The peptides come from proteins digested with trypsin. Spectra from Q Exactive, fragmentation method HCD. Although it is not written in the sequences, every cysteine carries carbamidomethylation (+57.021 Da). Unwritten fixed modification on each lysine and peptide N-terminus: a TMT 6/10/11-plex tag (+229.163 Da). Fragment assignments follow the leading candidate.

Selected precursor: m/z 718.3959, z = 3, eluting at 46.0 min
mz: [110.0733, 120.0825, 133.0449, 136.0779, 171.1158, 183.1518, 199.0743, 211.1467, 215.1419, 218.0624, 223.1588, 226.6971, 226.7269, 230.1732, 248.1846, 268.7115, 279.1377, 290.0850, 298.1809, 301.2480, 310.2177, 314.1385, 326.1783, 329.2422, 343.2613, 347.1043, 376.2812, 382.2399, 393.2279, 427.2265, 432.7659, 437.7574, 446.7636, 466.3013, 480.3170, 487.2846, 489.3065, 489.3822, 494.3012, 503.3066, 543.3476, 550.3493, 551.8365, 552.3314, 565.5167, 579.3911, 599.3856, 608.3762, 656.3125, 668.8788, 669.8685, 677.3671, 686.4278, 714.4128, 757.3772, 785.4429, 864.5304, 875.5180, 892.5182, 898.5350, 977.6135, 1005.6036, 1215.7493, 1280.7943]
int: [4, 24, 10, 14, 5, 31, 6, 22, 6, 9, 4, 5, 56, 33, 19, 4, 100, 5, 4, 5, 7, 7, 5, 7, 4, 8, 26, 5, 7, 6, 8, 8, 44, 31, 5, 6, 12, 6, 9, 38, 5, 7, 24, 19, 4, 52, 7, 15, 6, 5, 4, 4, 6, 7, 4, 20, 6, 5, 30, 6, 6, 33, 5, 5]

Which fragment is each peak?
y2 = 279.1377, b1 = 329.2422, b2 = 466.3013, b3 = 579.3911, b5(2+) = 382.2399, b6 = 892.5182, b6(2+) = 446.7636, b7 = 1005.6036, b7(2+) = 503.3066, b8(2+) = 551.8365, b9 = 1215.7493, b9(2+) = 608.3762, b11(2+) = 686.4278, b6-H2O(2+) = 437.7574, b7-H2O(2+) = 494.3012, a1 = 301.2480, a6 = 864.5304, a7 = 977.6135, internal LP-CO = 183.1518, internal LP = 211.1467, internal LT = 215.1419, internal GC = 218.0624, internal CE = 290.0850, internal LPS = 298.1809, internal PIV = 310.2177, internal PSE = 314.1385, internal GCE = 347.1043, internal LPSE = 427.2265, internal PIVGCE = 656.3125, imm H = 110.0733, imm C(cam) = 133.0449, imm Y = 136.0779, whole tag = 230.1732, b8(2+) isotope = 552.3314

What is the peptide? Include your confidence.
#1 VHLPSEIPIVGCELTPY | 99%

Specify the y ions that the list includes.
y2.